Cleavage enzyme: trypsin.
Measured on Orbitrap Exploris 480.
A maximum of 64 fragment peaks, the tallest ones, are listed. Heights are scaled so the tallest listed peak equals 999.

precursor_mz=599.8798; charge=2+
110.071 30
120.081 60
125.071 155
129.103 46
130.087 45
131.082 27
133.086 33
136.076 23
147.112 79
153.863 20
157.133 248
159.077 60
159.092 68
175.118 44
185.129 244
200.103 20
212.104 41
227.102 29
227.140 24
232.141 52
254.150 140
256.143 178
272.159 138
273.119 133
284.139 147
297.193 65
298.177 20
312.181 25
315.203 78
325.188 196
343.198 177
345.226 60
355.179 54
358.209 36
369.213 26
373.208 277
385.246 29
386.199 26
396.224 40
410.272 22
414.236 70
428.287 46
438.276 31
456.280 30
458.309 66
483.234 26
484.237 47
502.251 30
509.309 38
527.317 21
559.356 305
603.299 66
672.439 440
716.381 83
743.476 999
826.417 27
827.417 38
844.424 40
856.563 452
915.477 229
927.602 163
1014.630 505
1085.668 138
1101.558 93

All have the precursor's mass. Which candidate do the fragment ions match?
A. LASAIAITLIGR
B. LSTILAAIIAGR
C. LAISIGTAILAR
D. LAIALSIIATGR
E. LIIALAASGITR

Result: A, LASAIAITLIGR.

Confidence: confident
Assignments:
ion	m/z
y1	175.118
y2	232.141
y3	345.226
y4	458.309
y5	559.356
y6	672.439
y7	743.476
y8	856.563
y9	927.602
y10	1014.630
y11	1085.668
b2	185.129
b3	272.159
b4	343.198
b5	456.280
b6	527.317
b3-H2O	254.150
b4-H2O	325.188
b5-H2O	438.276
b6-H2O	509.309
a2	157.133
a4	315.203
a5	428.287
internal-AS-CO	131.082
internal-AS	159.077
internal-TLIG	385.246